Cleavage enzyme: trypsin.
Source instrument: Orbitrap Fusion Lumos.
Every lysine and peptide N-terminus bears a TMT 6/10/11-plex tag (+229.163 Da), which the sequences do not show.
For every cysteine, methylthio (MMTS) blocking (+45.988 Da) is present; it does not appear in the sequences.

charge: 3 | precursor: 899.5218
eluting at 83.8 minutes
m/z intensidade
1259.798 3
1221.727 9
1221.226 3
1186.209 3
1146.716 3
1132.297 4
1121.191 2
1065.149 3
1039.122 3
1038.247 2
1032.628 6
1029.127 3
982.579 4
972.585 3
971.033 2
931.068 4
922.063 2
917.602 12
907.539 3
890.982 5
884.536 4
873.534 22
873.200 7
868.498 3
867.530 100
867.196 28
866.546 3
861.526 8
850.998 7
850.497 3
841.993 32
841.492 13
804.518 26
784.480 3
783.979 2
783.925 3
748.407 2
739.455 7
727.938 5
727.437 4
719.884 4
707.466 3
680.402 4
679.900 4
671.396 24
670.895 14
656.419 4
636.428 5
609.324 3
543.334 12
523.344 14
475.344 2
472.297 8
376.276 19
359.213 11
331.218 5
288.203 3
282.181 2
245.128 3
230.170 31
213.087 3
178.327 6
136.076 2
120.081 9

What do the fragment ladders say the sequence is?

The precursor ion (m/z 899.5218, charge 3+) has a neutral mass of 2695.544 Da.

y series | from C-terminus | start H2O + H+ (19.018):
y1 376.276: +357.258 = K(+229.16)
y2 523.344: +147.068 = F
y3 636.428: +113.084 = L/I
y4 707.466: +71.038 = A
y5 804.518: +97.052 = P
y6 917.602: +113.084 = L/I
y7 1032.628: +115.026 = D
Beyond the last y ion, up to the whole peptide (MH+): 1663.92 = a gap (residues unknown)

b series | from N-terminus | start H+ (1.007):
b1 359.213: +358.206 = E with the terminal +229.16
b2 472.297: +113.084 = L/I
b3 543.334: +71.037 = A
b4 656.419: +113.085 = L/I

Across the two ladders, b 656.419 to the complement of y 1032.628: 1008.51 = a gap (residues unknown)

From these steps alone: ELAL<gap 1008.51>DLPALFK. L = Leu or Ile.

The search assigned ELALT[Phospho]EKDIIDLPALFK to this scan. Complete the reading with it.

T[Phospho]EK[TMT6plex]DII accounts for the 1008.51 gap (calc. 1008.510).
The peptide's calculated mass is 2695.542 Da.

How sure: almost certain, 99%
Ion assignments: y1 376.28; y2 523.34; y3 636.43; y4 707.47; y5 804.52; y6 917.60; y7 1032.63; b1 359.21; b2 472.30; b3 543.33; b4 656.42; b8^2 719.88; b5-H3PO4 739.46; b6-H3PO4 868.50; b8-H3PO4^2 670.90; b9-H3PO4^2 727.44; b10-H3PO4^2 783.98; b11-H3PO4^2 841.49; a1 331.22; LPA internal 282.18; imm F 120.08; cleaved tag 230.17; b9-H3PO4^2 13C 727.94; b10-H3PO4^2 13C 784.48